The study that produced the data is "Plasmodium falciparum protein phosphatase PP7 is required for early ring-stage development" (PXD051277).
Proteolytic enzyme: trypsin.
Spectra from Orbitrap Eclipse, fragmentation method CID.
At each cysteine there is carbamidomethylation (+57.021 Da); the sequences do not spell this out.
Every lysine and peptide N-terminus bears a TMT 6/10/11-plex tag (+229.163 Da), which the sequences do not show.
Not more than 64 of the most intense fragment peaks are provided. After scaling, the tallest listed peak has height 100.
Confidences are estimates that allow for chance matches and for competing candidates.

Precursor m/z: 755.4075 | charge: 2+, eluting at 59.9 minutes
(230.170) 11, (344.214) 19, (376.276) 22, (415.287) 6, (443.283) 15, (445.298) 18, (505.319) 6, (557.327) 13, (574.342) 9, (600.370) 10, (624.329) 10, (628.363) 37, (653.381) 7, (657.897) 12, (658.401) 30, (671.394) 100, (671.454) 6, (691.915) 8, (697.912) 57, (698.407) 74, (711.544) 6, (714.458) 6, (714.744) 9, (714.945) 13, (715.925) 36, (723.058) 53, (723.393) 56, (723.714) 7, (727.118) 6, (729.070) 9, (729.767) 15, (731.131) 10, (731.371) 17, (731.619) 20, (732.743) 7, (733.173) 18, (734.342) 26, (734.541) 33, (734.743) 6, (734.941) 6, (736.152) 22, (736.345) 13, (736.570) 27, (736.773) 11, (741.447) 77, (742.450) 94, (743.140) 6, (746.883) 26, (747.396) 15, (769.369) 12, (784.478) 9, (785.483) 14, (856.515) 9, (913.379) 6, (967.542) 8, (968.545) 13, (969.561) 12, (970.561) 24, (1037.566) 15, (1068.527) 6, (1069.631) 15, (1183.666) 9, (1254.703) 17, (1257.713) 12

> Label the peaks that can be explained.
intact tag 230.17, b1 344.21, y1 376.28, a2 415.29, b2 443.28, y2-H3PO4 445.30, b3 557.33, y3-H3PO4 574.34, a4 600.37, b4 628.36, y4-H3PO4 671.39, b5 741.45, y4 769.37, y5-H3PO4 784.48, b7 967.54, y7-H3PO4 969.56

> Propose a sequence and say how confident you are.
NVNALPES(ph)K [99%]

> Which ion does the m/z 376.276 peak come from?
Ion y1 is the peak at m/z 376.276: the last residue (K), charge 1+.

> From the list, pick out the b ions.
b1, b2, b3, b4, b5 and b7.

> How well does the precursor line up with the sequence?
The calculated m/z is 755.4076, so the error is -0.1 ppm.

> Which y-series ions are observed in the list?
y1 and y4.